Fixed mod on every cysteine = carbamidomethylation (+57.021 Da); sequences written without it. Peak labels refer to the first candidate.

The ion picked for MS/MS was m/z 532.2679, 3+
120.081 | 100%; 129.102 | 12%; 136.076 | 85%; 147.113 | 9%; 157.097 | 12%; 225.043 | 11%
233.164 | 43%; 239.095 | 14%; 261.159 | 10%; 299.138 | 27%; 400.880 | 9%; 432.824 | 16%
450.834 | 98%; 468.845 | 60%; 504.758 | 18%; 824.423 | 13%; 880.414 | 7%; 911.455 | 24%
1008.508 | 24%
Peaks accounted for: y1 +K at 147.113, y7 at 824.423, y8 +S at 911.455, y9 +P at 1008.508, y9++ at 504.758, b2 +FI at 261.159, y1-H2O at 129.102, a2 at 233.164, Imm-F at 120.081, Imm-Y at 136.076
Top hit: FIYYPSYSRPSSK
Confidence in the match: 90%
Modifications: none
Elemental formula: C76H107N17O21
Calculated mass: 1593.7827 Da
Error: -0.5 ppm
Matched intensity: 57%
Bonds covered: 5 of 12
Precursor neutral mass: 1593.782 Da

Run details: The sample analysed here came from Rattus norvegicus. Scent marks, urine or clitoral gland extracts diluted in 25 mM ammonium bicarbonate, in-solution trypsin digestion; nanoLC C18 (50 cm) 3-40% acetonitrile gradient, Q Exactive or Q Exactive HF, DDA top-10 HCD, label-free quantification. The sample: method: nanoLC-MS/MS, data-dependent acquisition, label-free. enzyme=trypsin.